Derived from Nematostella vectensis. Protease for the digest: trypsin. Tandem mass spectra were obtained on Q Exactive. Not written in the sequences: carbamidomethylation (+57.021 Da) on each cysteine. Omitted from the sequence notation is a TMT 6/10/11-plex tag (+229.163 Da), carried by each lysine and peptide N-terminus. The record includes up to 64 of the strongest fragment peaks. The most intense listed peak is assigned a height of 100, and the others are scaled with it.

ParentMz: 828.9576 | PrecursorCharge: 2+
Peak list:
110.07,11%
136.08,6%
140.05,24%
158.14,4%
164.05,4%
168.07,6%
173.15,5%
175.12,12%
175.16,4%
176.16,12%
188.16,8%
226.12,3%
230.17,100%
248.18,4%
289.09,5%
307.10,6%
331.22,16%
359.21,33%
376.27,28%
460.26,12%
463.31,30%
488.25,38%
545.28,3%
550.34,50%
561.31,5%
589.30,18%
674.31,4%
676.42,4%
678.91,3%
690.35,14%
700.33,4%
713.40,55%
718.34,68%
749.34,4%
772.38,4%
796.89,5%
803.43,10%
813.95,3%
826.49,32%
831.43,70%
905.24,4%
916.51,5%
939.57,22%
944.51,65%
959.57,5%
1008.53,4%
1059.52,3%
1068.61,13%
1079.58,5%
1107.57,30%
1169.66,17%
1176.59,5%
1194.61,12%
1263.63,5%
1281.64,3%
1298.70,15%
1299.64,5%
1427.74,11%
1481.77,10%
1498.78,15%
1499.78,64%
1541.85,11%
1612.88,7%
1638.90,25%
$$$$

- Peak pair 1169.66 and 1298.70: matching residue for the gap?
  The peaks are 129.04 apart, matching glutamate (E) with residue mass 129.04.

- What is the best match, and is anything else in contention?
  EETELLYSSK (secure)

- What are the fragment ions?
  y1 376.27
y2 463.31
y3 550.34
y4 713.40
y5 826.49
y6 939.57
y7 1068.61
y8 1169.66
y9 1298.70
b1 359.21
b2 488.25
b3 589.30
b4 718.34
b5 831.43
b6 944.51
b7 1107.57
b8 1194.61
b9 1281.64
b4-H2O 700.33
b8-H2O 1176.59
b9-H2O 1263.63
a1 331.22
a2 460.26
a3 561.31
a4 690.35
a5 803.43
a6 916.51
a7 1079.58
immonium Y 136.08
tag ion 230.17

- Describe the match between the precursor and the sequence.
  The error is -1.0 ppm relative to the theoretical m/z of 828.9585.